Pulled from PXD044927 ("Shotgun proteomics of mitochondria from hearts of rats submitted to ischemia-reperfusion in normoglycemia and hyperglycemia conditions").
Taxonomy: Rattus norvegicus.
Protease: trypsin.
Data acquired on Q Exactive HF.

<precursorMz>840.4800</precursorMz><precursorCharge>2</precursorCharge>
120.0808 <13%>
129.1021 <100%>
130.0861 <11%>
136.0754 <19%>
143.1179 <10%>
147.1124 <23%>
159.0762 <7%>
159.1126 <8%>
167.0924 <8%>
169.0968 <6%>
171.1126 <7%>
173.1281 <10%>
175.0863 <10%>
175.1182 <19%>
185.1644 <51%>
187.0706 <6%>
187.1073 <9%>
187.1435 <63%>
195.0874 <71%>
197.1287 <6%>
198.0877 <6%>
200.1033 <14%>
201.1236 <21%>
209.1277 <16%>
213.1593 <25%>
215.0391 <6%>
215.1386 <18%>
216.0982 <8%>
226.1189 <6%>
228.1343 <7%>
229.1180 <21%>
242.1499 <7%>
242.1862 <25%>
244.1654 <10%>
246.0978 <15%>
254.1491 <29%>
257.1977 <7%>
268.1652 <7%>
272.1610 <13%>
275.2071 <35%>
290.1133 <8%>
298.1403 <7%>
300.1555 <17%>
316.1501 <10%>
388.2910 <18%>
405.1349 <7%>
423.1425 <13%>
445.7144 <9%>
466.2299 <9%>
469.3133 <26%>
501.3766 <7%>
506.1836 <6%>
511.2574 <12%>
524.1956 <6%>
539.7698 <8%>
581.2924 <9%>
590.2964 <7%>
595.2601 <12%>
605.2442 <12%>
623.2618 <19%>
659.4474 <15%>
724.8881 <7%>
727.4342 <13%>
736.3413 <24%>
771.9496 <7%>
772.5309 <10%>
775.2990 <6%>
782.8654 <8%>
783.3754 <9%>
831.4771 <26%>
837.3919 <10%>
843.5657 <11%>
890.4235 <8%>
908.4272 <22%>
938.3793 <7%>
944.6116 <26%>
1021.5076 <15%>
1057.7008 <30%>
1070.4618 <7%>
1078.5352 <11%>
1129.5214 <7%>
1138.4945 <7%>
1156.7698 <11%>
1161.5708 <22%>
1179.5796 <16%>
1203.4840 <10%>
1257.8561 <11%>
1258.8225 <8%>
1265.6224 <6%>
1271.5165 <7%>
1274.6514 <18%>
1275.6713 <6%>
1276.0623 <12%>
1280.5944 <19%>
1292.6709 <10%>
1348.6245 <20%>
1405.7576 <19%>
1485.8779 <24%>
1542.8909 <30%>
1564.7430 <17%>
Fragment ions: 129.1021 -> y1-H2O, 130.0861 -> y1-NH3, 143.1179 -> LG-CO internal, 147.1124 -> y1, 159.0762 -> GT internal, 167.0924 -> a2, 171.1126 -> LG internal, 173.1281 -> TV-CO internal, 185.1644 -> VL-CO internal, 187.1435 -> LT-CO internal, 195.0874 -> b2, 197.1287 -> LT-H2O internal, 201.1236 -> TV internal, 213.1593 -> VL internal, 215.1386 -> LT internal, 242.1499 -> ALG internal, 242.1862 -> LK internal, 254.1491 -> LGT-H2O internal, 257.1977 -> y2-H2O, 272.1610 -> LGT internal, 275.2071 -> y2, 388.2910 -> y3, 405.1349 -> b3-H2O, 423.1425 -> b3, 445.7144 -> b8-H2O^2, 501.3766 -> y4, 506.1836 -> b4-H2O, 511.2574 -> b9^2, 524.1956 -> b4, 539.7698 -> b10^2, 581.2924 -> b11-H2O^2, 590.2964 -> b11^2, 605.2442 -> b5-H2O, 623.2618 -> b5, 659.4474 -> y6, 736.3413 -> b6, 771.9496 -> y14^2, 772.5309 -> y7, 831.4771 -> precursor-H2O^2, 837.3919 -> b7, 843.5657 -> y8, 890.4235 -> b8-H2O, 908.4272 -> b8, 944.6116 -> y9, 1021.5076 -> b9, 1057.7008 -> y10, 1078.5352 -> b10, 1156.7698 -> y11, 1161.5708 -> b11-H2O, 1179.5796 -> b11, 1274.6514 -> b12-H2O, 1292.6709 -> b12, 1405.7576 -> b13, 1485.8779 -> y13, 1542.8909 -> y14
Leading candidate: HGC(nem)TVLTALGTILKK - very high
Error: +0.9 ppm
Bond coverage: 14 of 14